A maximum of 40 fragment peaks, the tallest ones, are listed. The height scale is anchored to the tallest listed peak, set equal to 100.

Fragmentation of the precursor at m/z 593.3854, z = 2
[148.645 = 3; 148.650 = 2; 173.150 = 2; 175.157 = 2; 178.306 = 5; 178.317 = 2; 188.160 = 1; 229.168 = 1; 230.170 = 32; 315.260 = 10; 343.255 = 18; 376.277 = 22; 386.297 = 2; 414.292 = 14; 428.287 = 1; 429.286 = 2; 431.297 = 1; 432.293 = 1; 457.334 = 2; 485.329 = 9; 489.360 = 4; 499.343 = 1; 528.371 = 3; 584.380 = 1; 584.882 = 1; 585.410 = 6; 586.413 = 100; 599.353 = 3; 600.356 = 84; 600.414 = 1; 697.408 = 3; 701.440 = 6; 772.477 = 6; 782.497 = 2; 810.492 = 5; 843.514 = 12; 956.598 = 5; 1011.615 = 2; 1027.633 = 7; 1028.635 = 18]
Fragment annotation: 376.28 is y1 +K(tmt), 489.36 is y2 +I, 586.41 is y3 +P, 701.44 is y4 +D, 772.48 is y5 +A, 843.51 is y6 +A, 343.26 is b1 +(tmt)-L, 414.29 is b2 +A, 485.33 is b3 +A, 600.36 is b4 +D, 697.41 is b5 +P, 810.49 is b6 +I, 315.26 is a1, 386.30 is a2, 457.33 is a3, 782.50 is a6, 584.38 is precursor-H2O++, 230.17 is tag ion, 584.88 is precursor-H2O++ M+1
Putative peptide: (tmt)-LAADPIK(tmt)
Match confidence: 0.99
Other contenders: -
Theoretical neutral mass: 1184.7535 Da
Precursor error: +2.4 ppm
Matched intensity: 83%
Backbone bonds with an ion: 6 of 6
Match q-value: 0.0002
Measured neutral mass: 1184.756 Da
Residues the ladder does not order: none

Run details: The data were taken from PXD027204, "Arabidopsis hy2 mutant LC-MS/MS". The analysed material came from Arabidopsis thaliana. Experimental condition: strain: Col-4; material: seedlings; genotype: wild type; medium: half-strength Murashige and Skoog, 1% sucrose, agar; fraction: 5. Proteolysis: trypsin. Instrument: Orbitrap Fusion Lumos (fragmentation by HCD).